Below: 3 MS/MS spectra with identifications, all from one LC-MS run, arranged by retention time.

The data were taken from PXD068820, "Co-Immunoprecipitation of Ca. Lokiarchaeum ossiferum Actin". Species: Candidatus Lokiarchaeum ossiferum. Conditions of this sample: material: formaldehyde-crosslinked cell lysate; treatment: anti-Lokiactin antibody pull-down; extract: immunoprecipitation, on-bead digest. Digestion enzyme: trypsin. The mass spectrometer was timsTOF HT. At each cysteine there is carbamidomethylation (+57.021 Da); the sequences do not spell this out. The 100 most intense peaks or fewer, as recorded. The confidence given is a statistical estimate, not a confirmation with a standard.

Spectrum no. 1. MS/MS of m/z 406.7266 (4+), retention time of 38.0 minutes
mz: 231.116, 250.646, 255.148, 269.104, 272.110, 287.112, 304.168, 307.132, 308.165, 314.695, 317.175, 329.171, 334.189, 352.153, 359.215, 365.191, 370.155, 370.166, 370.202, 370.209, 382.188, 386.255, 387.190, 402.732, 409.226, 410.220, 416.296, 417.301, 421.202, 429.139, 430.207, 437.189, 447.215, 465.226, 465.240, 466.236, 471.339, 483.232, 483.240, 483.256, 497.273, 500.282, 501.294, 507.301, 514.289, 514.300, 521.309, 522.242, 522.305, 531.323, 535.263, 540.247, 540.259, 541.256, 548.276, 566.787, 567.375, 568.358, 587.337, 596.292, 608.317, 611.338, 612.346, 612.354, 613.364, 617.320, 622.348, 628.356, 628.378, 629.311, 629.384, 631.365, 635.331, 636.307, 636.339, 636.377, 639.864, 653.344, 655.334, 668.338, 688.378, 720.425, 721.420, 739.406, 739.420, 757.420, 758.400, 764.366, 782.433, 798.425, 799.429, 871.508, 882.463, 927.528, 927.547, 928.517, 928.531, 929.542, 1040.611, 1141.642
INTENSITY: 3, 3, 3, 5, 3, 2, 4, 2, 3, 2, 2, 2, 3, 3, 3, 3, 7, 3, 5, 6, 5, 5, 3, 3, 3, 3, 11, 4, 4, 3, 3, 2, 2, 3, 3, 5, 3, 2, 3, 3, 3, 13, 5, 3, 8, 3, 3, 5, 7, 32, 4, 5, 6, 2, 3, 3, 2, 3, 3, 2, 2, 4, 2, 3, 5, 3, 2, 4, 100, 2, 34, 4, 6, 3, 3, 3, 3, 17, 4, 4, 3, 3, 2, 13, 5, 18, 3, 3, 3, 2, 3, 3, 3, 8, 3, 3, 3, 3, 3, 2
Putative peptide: TIMHTIGLEPDRLK
ID confidence: near certain
Share of listed intensity explained: 47%
Precursor neutral mass: 1622.877 Da
Matched peaks: 314.695: y5++, 370.155: internal-MHT, 370.209: y6-H2O++, 382.188: internal-IMH, 416.296: y3, 417.301: y3 isotope, 465.226: b4-H2O, 483.240: b4, 514.300: y4-NH3, 531.323: y4, 628.378: y5, 629.384: y5 isotope, 639.864: y11++, 739.406: b13++, 757.420: y6, 927.528: y8, 928.531: y8 isotope, 929.542: y8 2nd isotope, 1040.611: y9

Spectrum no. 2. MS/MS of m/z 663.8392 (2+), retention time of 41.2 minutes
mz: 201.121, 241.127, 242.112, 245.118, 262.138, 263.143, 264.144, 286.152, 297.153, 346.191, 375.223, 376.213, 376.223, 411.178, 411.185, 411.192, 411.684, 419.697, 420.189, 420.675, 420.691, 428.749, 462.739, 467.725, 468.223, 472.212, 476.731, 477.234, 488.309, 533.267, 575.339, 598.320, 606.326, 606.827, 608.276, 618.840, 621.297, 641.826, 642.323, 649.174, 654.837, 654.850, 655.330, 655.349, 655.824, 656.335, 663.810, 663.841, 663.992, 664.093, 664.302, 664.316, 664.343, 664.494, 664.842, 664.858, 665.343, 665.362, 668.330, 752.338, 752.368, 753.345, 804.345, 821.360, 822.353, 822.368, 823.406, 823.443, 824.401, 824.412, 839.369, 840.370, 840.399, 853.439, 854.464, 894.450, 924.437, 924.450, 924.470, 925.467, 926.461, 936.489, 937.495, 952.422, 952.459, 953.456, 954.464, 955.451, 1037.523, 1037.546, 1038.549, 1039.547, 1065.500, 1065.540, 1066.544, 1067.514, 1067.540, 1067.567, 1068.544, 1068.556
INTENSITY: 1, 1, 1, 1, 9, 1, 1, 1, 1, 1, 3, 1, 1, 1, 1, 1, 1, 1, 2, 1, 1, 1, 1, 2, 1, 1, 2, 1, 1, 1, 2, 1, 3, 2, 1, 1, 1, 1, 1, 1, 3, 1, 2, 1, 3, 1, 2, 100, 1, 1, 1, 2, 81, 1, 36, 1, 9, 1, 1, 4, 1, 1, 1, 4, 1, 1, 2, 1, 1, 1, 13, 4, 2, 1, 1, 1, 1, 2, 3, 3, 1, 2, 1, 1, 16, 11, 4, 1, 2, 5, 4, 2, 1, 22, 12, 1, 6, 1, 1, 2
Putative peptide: TRSEFMSLIKD
ID confidence: near certain
Share of listed intensity explained: 57%
Precursor neutral mass: 1325.664 Da
Matched peaks: 201.121: internal-SL, 241.127: b2-NH3, 262.138: y2, 263.143: y2 isotope, 375.223: y3, 376.223: y3 isotope, 411.185: b7-H2O++, 420.189: b7++, 420.691: b7++ isotope, 467.725: b8-H2O++, 468.223: b8-H2O++ isotope, 476.731: b8++, 477.234: b8++ isotope, 488.309: y4, 533.267: b9++, 575.339: y5, 621.297: b5, 654.837: p-H2O++, 655.330: p-NH3++, 663.841: p++, 752.338: b6, 753.345: b6 isotope, 821.360: b7-H2O, 822.368: b7-H2O isotope, 839.369: b7, 840.370: b7 isotope, 853.439: y7, 952.459: b8, 953.456: b8 isotope, 954.464: b8 2nd isotope, 1037.546: a9, 1038.549: a9 isotope, 1039.547: a9 2nd isotope, 1065.540: b9, 1066.544: b9 isotope, 1067.540: b9 2nd isotope, 1068.544: b9 3rd isotope

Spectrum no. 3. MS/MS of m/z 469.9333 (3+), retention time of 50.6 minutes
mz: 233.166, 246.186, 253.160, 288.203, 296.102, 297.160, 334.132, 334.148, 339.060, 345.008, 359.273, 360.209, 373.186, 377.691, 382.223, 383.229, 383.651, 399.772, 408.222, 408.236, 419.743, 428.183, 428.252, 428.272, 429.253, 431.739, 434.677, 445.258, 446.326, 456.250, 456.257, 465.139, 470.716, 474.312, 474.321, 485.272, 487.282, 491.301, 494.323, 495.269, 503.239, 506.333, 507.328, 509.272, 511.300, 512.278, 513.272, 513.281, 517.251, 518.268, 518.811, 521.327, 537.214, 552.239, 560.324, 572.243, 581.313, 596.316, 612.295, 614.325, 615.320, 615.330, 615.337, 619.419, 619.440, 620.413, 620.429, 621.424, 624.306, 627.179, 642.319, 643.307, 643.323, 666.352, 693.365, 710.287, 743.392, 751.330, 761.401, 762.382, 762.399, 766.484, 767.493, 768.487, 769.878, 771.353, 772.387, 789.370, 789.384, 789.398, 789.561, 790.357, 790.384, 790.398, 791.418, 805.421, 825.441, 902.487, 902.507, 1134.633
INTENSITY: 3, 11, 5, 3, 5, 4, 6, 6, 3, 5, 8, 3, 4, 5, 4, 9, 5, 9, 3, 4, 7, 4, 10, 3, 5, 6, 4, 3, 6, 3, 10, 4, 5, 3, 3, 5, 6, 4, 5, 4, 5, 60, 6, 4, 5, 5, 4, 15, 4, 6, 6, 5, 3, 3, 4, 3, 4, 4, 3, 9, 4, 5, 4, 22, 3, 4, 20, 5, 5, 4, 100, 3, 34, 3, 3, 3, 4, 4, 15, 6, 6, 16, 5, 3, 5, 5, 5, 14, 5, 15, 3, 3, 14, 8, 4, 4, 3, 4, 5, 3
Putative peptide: LRGEGEFLFLVK
ID confidence: near certain
Share of listed intensity explained: 42%
Precursor neutral mass: 1406.778 Da
Matched peaks: 246.186: y2, 359.273: y3, 456.257: b4, 495.269: b5-H2O, 506.333: y4, 513.281: b5, 614.325: a6, 615.330: a6 isotope, 619.419: y5, 624.306: b6-H2O, 642.319: b6, 643.323: b6 isotope, 766.484: y6, 767.493: y6 isotope, 789.384: b7, 902.487: b8